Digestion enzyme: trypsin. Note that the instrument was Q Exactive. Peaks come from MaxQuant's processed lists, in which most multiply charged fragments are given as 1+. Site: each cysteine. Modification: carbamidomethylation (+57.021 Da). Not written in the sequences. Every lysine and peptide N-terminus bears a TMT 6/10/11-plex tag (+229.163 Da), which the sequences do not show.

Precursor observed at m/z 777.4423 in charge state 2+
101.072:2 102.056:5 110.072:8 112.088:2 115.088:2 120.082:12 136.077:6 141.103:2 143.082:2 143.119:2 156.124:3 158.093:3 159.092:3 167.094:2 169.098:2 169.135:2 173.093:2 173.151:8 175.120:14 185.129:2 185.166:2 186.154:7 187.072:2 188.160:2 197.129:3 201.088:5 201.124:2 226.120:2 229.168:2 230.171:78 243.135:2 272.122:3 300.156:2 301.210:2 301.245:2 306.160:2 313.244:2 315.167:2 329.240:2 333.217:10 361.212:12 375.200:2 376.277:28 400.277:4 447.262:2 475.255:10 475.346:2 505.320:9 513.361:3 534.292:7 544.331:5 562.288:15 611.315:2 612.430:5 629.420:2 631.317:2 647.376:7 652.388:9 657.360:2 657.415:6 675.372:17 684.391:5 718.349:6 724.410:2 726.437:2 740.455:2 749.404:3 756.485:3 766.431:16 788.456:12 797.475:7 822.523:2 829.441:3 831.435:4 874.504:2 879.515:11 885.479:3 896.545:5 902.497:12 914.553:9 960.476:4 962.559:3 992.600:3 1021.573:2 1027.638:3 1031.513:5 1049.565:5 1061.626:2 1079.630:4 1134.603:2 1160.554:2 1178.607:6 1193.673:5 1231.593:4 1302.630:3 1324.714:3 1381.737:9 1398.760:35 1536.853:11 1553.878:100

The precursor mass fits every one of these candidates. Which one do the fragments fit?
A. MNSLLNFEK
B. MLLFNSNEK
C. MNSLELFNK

Option A. The counts of b and y ions that match are 16 for A, 6 for B and 10 for C.

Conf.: confident
Annotation: 102.056 [immonium E]; 120.082 [immonium F]; 230.171 [tag ion]; 315.167 [int(NSL)]; 333.217 [a1]; 361.212 [b1]; 375.200 [int(LNF)]; 376.277 [y1]; 447.262 [a2]; 475.255 [b2]; 505.320 [y2]; 534.292 [a3]; 562.288 [b3]; 647.376 [a4]; 652.388 [y3]; 657.360 [b4-H2O]; 675.372 [b4]; 749.404 [y4-NH3]; 766.431 [y4]; 788.456 [b5]; 874.504 [a6]; 879.515 [y5]; 885.479 [b6-NH3]; 902.497 [b6]; 992.600 [y6]; 1021.573 [a7]; 1049.565 [b7]; 1061.626 [y7-H2O]; 1079.630 [y7]; 1178.607 [b8]; 1193.673 [y8]; 1553.878 [precursor]